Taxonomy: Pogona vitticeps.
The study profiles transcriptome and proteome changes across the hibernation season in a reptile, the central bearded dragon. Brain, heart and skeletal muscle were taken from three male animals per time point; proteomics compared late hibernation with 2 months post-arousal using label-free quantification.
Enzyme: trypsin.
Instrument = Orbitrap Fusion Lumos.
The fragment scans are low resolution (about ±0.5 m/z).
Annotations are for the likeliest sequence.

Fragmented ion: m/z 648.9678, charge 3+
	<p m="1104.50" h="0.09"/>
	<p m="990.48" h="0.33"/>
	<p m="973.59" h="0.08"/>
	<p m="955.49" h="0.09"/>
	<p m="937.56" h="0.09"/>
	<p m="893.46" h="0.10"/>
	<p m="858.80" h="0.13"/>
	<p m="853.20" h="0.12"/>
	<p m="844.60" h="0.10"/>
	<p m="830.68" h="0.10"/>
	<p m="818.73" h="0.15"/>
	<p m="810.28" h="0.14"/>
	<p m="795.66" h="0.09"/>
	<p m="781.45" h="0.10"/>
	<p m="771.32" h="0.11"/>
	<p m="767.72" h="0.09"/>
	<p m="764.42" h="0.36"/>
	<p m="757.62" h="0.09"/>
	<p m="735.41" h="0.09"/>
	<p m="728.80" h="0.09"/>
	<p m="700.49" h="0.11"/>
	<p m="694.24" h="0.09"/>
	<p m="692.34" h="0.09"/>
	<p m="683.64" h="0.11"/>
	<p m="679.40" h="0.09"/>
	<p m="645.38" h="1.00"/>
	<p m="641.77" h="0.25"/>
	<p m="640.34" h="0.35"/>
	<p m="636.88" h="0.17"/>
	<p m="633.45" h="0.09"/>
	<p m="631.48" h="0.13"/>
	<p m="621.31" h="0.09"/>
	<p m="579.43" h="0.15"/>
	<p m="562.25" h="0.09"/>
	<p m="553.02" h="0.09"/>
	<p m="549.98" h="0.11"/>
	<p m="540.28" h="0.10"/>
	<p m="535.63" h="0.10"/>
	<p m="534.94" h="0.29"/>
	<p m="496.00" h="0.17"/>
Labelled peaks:
- y7, 764.42
- y8 +E, 893.46
- y9 +P, 990.48
- y9++, 496.00
- y10 +N, 1104.50
- y10++, 553.02
- b9, 955.49
- y5-NH3, 562.25
- y5 or y11-H2O++, 579.43
Leading candidate: GFGFITFANPENASDAMR (prob. 90%)
Formula: C86H125N23O27S
Theoretical neutral mass: 1943.8836 Da
Backbone bonds with an ion: 4 of 17
Measured neutral mass: 1943.882 Da
Residues whose order the peaks leave open: G1-A8, N12-R18